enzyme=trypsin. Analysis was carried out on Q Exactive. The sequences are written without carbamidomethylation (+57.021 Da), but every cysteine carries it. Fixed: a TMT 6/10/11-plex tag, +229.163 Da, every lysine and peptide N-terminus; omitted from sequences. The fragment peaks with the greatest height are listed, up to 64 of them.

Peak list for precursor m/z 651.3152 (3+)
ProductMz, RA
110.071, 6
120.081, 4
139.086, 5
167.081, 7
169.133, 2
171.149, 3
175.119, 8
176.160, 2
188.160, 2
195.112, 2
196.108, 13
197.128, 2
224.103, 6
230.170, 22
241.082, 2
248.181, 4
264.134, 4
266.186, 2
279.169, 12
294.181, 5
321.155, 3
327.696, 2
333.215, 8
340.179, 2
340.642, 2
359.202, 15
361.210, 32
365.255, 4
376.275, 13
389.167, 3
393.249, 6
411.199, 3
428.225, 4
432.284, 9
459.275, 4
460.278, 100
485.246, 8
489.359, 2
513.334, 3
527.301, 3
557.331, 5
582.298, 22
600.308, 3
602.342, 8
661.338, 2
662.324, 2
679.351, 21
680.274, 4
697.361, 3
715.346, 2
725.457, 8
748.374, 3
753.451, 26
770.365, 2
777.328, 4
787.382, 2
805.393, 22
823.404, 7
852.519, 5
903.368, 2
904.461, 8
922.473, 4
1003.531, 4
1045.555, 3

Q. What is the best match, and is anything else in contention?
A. {"MVPPVVVGS[+79.9663]PPGS[+79.9663]PSR": 0.98}

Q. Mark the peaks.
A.
ion	m/z
y1 +R	175.119
y3 +PS	359.202
y6 +PGS[+79.9663]	680.274
y6++	340.642
y7 +P	777.328
y7++	389.167
b1 +M	361.210
b2 +V	460.278
b3 +P	557.331
b5 +PV	753.451
b6 +V	852.519
y4-H3PO4	428.225
y5-H3PO4	485.246
y6-H3PO4	582.298
y7-H3PO4	679.351
y7-H3PO4++	340.179
y9-H3PO4	903.368
a1	333.215
a2	432.284
a5	725.457
int VP-CO	169.133
int PP	195.112
int VP	197.128
int VPP	294.181
int VPPV	393.249
tag ion	230.170

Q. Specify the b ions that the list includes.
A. b1, b2, b3, b5 and b6.

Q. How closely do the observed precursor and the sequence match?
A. Compared with the calculated m/z (651.3154), the error amounts to -0.2 ppm.

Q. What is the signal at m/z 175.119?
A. For m/z 175.119, the assignment is y1: the last residue (R), charge 1+.

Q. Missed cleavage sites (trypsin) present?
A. None.